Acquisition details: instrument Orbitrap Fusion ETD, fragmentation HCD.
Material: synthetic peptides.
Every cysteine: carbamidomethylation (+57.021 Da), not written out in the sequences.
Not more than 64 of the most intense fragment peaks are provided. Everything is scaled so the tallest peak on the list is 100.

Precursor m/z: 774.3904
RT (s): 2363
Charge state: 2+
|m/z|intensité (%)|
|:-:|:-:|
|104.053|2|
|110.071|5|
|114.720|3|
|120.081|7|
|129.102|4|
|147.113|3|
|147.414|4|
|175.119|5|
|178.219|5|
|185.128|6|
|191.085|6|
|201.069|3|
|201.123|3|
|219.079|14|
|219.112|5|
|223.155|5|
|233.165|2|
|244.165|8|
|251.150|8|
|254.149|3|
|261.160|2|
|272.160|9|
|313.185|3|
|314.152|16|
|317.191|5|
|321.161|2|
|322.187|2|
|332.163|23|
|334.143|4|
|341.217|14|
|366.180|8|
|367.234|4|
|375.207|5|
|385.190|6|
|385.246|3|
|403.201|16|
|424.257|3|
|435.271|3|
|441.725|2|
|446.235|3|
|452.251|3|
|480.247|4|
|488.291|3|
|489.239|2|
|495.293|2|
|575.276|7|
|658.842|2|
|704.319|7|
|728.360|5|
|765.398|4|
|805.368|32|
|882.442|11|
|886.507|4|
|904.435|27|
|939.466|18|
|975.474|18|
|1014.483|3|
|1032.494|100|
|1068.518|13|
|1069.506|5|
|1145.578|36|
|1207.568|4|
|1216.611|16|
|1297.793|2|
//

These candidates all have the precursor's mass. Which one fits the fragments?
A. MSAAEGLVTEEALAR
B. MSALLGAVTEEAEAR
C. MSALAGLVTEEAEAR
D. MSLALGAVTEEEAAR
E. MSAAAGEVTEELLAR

D: MSLALGAVTEEEAAR. b and y ions matched: 2 for A, 12 for B, 10 for C, 14 for D and 2 for E.

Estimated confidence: 99%
Peak identities: imm(M) = 104.053, y1 = 175.119, int(LA) = 185.128, a2 = 191.085, b2-H2O = 201.069, int(SL) = 201.123, b2 = 219.079, int(SLA-H2O) = 254.149, int(SLA) = 272.160, int(ALGA) = 313.185, b3-H2O = 314.152, y3 = 317.191, b3 = 332.163, int(LGAV) = 341.217, a4 = 375.207, b4-H2O = 385.190, int(SLAL) = 385.246, b4 = 403.201, y4 = 446.235, y5 = 575.276, y6 = 704.319, y7 = 805.368, y8 = 904.435, y9 = 975.474, y10-H2O = 1014.483, y10 = 1032.494, y11 = 1145.578, y12 = 1216.611